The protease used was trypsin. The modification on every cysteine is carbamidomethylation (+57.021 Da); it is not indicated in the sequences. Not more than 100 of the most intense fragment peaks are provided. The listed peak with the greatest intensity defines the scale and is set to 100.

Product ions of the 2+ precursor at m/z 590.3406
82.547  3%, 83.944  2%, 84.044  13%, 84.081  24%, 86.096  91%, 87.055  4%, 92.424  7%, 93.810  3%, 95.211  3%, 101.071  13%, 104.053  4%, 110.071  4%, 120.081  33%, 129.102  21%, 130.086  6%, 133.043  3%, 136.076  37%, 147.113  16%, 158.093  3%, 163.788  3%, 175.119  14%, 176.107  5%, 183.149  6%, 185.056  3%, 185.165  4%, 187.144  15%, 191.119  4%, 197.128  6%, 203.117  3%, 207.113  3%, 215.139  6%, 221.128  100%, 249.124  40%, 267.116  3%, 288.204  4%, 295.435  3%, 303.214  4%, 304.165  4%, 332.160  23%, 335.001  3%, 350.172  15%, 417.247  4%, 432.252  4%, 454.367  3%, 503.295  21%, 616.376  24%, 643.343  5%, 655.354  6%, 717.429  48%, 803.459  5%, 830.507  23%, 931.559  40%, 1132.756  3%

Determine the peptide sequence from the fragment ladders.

The precursor appears at m/z 590.3406 with charge 2+; its neutral mass is 1178.667 Da.

The y-ion series, read from the C-terminus, with a start of 19.018 (water plus a proton):
y1 147.113: +128.095 = K
y2 303.214: +156.101 = R
y3 432.252: +129.038 = E
y4 503.295: +71.043 = A
y5 616.376: +113.081 = L/I
y6 717.429: +101.053 = T
y7 830.507: +113.078 = L/I
y8 931.559: +101.052 = T
Intact peptide (MH+) less the final y ion: 248.11 = a gap (could be F + T, in either order)

In the b series, reading runs from the N-terminus and begins at a proton (1.007):
b2 249.124: +248.117 = a gap (could be F + T, in either order)
b3 350.172: +101.048 = T

Combined: <gap 248.117>TLTLAERK. These steps give only the mass of each gap. Leu and Ile weigh the same, so both are written L.

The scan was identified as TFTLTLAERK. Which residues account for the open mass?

TF accounts for the 248.117 gap (calc. 248.116).
The peptide's calculated mass is 1178.666 Da.

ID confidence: 0.99
Peak labels:
imm E-H2O 84.044
imm K-NH3 84.081
imm L/I 86.096
imm F 120.081
y1-H2O 129.102
y1-NH3 130.086
y1 147.113
int. TL-CO 187.144
int. TL-H2O 197.128
int. TL 215.139
a2 221.128
b2 249.124
y2 303.214
b3-H2O 332.160
b3 350.172
y3 432.252
y4 503.295
y5 616.376
y6 717.429
y7 830.507
y8 931.559